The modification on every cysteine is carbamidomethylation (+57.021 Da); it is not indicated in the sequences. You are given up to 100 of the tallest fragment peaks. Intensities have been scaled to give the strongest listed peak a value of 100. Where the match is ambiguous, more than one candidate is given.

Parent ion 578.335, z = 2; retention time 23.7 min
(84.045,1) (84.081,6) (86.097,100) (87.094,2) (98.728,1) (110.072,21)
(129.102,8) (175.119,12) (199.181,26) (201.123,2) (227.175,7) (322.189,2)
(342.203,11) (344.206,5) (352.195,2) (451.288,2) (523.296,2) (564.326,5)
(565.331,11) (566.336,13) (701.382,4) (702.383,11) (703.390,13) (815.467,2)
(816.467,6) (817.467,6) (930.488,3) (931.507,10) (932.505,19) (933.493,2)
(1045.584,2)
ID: LLDLHNKFR
Conf.: possible
Close rivals: ILDIHNKFR (possible)
Leucine and isoleucine cannot be told apart here.
Precursor neutral mass: 1154.655 Da
Ions assigned (first sequence):
86.10 → immonium L/I
199.18 → a2+
110.07 → immonium H
175.12 → y1+
342.20 → b3+
227.18 → b2+
817.47 → b7-NH3+
816.47 → b7-H2O+
84.08 → immonium K-NH3
564.33 → y4+
701.38 → y5+
322.19 → y2+

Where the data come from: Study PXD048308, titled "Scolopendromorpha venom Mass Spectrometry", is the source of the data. Whole venoms from individual scolopendromorph centipedes were digested with trypsin and analysed by LC-MS/MS to characterise venom protein composition. Each individual venom sample was injected in technical triplicate, with spiked E. coli protein standards for label-free quantification. Sample conditions: organism: Hemiscolopendra marginata; material: whole venom; extract: tryptic digest with spiked E. coli protein standards. The protease here was trypsin. Spectrometer: Q Exactive HF.